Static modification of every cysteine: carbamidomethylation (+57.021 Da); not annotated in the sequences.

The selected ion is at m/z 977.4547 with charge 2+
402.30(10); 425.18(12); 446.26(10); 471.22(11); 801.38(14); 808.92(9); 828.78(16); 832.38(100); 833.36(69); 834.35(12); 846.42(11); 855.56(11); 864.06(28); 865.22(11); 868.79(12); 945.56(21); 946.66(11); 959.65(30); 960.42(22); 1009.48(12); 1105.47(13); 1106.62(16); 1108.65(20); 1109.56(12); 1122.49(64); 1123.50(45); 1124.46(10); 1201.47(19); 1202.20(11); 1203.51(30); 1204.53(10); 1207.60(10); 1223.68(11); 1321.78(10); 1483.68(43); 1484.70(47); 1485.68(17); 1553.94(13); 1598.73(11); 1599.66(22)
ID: VQQDPYDYLPYFYSR
Probability correct: 99%
Modifications: none
Calculated monoisotopic mass: 1952.8945 Da
Bonds covered: 8 of 14
Taxon: Ceratopteris richardii
Order not shown by the fragments: V1-Q2, P5-Y6, P10-F12, Y13-R15
Peaks accounted for: 425.18 [y3]; 471.22 [b4]; 832.38 [y6]; 833.36 [y6 13C]; 846.42 [b7]; 864.06 [y13^2]; 945.56 [y7]; 946.66 [y7 13C]; 1009.48 [b8]; 1105.47 [b9-NH3]; 1108.65 [y8]; 1109.56 [y8 13C]; 1122.49 [b9]; 1123.50 [b9 13C]; 1201.47 [b10-H2O]; 1223.68 [y9]; 1483.68 [y11]; 1484.70 [y11 13C]; 1598.73 [y12]

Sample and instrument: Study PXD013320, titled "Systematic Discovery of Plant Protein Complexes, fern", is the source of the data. The specimen is from Ceratopteris richardii. Conditions of this sample: run type: fraction series; material: frond extract; extract: native extract, size exclusion chromatography. Digestion was done with trypsin. Instrument: Orbitrap Fusion. Fragment tolerance: 0.5 m/z.